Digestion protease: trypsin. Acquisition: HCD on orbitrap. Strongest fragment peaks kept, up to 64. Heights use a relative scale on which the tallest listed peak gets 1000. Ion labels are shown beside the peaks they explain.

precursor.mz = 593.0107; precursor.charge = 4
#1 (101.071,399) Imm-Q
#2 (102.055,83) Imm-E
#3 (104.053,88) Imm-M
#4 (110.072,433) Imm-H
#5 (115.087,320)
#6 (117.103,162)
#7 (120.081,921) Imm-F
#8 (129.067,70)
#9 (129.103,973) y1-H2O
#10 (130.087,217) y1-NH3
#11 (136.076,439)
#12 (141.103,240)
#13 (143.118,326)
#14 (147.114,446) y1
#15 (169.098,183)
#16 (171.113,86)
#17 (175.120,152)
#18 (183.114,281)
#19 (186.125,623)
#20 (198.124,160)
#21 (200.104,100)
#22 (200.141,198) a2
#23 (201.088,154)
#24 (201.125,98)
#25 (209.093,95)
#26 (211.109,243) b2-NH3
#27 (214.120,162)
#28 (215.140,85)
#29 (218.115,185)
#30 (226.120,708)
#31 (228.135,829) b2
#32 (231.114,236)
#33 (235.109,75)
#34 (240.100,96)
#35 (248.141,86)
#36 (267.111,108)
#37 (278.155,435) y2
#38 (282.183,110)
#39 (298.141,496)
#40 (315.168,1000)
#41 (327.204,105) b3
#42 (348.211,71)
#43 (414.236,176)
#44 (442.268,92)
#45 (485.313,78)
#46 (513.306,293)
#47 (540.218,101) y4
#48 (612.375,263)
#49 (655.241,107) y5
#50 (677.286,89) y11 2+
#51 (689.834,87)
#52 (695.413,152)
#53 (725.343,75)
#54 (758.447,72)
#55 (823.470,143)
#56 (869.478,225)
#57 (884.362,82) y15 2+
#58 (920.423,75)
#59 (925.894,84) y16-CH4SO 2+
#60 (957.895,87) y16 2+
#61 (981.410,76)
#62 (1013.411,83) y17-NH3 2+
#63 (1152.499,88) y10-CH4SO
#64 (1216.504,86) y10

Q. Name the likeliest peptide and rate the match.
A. INVQFNNGEHGFDNKDM[Oxidation]DMK, probability 0.95